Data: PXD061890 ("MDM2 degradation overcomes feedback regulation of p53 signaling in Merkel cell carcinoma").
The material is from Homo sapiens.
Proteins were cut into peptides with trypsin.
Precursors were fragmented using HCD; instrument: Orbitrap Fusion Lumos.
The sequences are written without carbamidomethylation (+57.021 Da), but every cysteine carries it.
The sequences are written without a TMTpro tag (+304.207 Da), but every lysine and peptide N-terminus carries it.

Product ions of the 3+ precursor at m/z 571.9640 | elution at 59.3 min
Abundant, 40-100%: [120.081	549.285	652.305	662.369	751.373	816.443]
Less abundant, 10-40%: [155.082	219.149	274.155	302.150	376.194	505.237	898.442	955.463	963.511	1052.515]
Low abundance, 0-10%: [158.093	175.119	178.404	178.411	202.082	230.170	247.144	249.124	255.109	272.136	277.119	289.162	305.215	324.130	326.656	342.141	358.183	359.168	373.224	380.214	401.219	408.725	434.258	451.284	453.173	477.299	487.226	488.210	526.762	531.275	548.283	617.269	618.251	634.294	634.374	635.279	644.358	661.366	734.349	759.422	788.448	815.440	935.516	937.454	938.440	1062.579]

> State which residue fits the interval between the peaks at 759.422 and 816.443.
The two peaks differ by 57.021; this matches glycine (G), residue mass 57.021.

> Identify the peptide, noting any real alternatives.
EDLPGFVFESNR (confidence 99%)

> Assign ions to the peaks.
549.285 b2 | 652.305 y5 | 662.369 b3 | 120.081 imm F | 816.443 b5 | 751.373 y6 | 955.463 y8 | 505.237 y4 | 376.194 y3 | 963.511 b6 | 302.150 internal PGF | 155.082 internal PG | 898.442 y7 | 1052.515 y9 | 219.149 internal FV-CO | 634.374 a3 | 935.516 a6 | 175.119 y1 | 434.258 b1 | 359.168 y3-NH3 | 635.279 y5-NH3 | 249.124 internal FE-CO | 548.283 internal PGFVF | 487.226 y4-H2O | 272.136 y2-NH3 | 277.119 internal FE | 401.219 internal PGFV | 644.358 b3-H2O | 158.093 y1-NH3 | 488.210 y4-NH3 | 289.162 y2 | 526.762 y9++ | 247.144 internal FV | 1062.579 b7 | 759.422 b4 | 634.294 y5-H2O | 788.448 a5 | 305.215 whole tag | 938.440 y8-NH3 | 326.656 y5++ | 734.349 y6-NH3 | 358.183 y3-H2O | 531.275 b2-H2O | 202.082 internal SN | 937.454 y8-H2O